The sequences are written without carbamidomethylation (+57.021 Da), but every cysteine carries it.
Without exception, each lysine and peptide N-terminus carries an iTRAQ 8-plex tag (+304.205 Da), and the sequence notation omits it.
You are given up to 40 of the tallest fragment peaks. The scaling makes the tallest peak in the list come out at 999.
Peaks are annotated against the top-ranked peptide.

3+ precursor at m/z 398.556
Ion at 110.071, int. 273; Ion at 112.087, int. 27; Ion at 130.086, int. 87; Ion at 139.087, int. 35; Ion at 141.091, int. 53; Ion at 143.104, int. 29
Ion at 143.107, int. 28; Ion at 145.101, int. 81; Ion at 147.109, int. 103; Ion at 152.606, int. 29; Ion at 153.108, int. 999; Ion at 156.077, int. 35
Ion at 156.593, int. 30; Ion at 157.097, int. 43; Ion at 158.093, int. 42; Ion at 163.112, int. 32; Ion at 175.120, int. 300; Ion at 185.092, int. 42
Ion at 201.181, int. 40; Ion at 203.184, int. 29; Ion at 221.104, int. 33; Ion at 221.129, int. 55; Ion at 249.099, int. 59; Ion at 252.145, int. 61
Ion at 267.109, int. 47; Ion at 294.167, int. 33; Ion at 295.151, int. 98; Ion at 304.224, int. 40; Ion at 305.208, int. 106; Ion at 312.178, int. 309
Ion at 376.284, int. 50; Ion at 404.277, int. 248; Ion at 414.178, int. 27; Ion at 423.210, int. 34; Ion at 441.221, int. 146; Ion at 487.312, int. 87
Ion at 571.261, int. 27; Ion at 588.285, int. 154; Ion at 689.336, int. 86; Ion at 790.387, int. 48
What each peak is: H immonium = 110.07, R-NH3 immonium = 112.09, y(2)(2+) = 156.59, y(1)-NH3 = 158.09, y(1) = 175.12, EH-H2O internal = 249.10, EH internal = 267.11, y(2)-H2O = 294.17, y(2)-NH3 = 295.15, y(2) = 312.18, a(1) = 376.28, b(1) = 404.28, FEH internal = 414.18, y(3)-H2O = 423.21, y(3) = 441.22, b(2)-H2O = 487.31, y(4)-NH3 = 571.26, y(4) = 588.29, y(5) = 689.34, y(6) = 790.39
Peptide: VTTFEHR [very high]
Elemental formula: C46[13C]7H84N15[15N]O15; Calculated mass: 1192.6507 Da; Explained intensity: 52%; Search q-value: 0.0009; Measured neutral mass: 1192.646 Da; Order not fixed by the main ion series: none

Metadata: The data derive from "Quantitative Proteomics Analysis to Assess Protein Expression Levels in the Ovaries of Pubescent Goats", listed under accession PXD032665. The biological material was derived from Capra hircus. Sample conditions: strain: Anhui white goat; material: ovary; itraq mix: prepubertal and pubertal ovaries. The protease here was trypsin. Spectrometer: Q Exactive HF.